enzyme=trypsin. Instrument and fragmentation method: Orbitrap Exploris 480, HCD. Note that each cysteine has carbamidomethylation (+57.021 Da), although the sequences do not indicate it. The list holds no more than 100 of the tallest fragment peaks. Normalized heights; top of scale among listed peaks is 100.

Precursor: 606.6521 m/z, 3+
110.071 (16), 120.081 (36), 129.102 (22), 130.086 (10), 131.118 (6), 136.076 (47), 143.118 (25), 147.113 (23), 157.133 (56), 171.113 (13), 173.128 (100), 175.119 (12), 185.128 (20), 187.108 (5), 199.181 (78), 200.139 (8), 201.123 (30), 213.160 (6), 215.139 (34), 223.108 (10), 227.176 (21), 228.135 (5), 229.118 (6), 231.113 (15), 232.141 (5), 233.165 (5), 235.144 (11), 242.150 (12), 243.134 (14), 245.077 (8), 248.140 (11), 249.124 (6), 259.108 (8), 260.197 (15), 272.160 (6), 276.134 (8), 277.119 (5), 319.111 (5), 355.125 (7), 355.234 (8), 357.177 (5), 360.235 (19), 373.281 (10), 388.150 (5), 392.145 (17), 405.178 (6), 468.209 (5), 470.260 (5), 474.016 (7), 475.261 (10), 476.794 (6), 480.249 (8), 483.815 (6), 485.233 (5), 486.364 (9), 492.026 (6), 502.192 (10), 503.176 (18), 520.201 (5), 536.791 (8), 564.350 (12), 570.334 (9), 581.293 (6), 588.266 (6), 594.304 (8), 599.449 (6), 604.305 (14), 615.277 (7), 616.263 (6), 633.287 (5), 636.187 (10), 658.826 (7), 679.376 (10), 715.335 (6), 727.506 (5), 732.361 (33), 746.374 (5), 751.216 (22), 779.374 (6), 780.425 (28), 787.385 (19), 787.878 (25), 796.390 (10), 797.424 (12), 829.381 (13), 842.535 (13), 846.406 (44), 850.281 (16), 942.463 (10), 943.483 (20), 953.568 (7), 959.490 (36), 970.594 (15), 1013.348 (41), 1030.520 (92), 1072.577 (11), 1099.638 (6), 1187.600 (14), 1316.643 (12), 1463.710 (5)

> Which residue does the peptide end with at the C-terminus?
It is lysine (K).

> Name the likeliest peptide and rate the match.
IIQFEDILNQEDGRK (secure, 99%)

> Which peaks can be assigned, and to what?
120.08 [immonium F] | 129.10 [y1-H2O] | 130.09 [y1-NH3] | 147.11 [y1] | 199.18 [a2] | 227.18 [b2] | 355.23 [b3] | 360.24 [y3] | 392.15 [internal FED] | 405.18 [internal QFE] | 475.26 [y4] | 480.25 [y8^2] | 485.23 [internal LNQE] | 520.20 [internal QFED] | 536.79 [y9^2] | 594.30 [y10^2] | 604.31 [y5] | 658.83 [y11^2] | 715.34 [y6-NH3] | 732.36 [y6] | 746.37 [b6] | 787.39 [y13-H2O^2] | 787.88 [y13-NH3^2] | 796.39 [y13^2] | 829.38 [y7-NH3] | 846.41 [y7] | 942.46 [y8-NH3] | 959.49 [y8] | 1072.58 [y9] | 1187.60 [y10] | 1316.64 [y11] | 1463.71 [y12]
Probable second peptide in the scan: LEQDQLLLLK, 2+, precursor 606.86. Ions: 243.13 [b2] | 260.20 [y2] | 373.28 [y3] | 486.36 [y4] | 599.45 [y5] | 727.51 [y6] | 842.54 [y7] | 970.59 [y8] | 1099.64 [y9]